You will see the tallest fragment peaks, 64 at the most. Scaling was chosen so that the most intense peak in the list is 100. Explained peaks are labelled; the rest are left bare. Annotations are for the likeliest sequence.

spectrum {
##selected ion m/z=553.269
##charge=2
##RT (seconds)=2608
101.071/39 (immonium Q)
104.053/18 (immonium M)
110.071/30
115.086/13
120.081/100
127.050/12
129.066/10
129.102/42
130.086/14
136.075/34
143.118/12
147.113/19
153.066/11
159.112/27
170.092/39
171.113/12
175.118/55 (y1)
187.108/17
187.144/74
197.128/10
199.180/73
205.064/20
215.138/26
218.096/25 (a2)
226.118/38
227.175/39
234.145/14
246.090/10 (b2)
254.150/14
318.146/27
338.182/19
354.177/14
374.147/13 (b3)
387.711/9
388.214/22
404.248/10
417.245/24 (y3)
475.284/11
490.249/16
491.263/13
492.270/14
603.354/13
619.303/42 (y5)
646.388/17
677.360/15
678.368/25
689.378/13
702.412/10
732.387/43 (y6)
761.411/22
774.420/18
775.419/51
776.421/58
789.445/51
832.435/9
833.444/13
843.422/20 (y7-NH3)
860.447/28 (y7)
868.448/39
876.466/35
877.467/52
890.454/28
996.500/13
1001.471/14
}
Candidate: NMQISDLER [99%]
Formula: C44H76N14O17S
Calculated monoisotopic mass: 1104.5234 Da
Matched intensity: 19%
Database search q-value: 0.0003
Source protein: RNA helicase (Dmel\CG7878, Q7K4L8)
Protein positions: 397-405
Neutral mass: 1104.523 Da
Order not fixed by the main ion series: N1-M2, S5-D6, L7-E8

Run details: Biological source: Drosophila melanogaster. Digested with trypsin. Spectra from Q Exactive, fragmentation method HCD.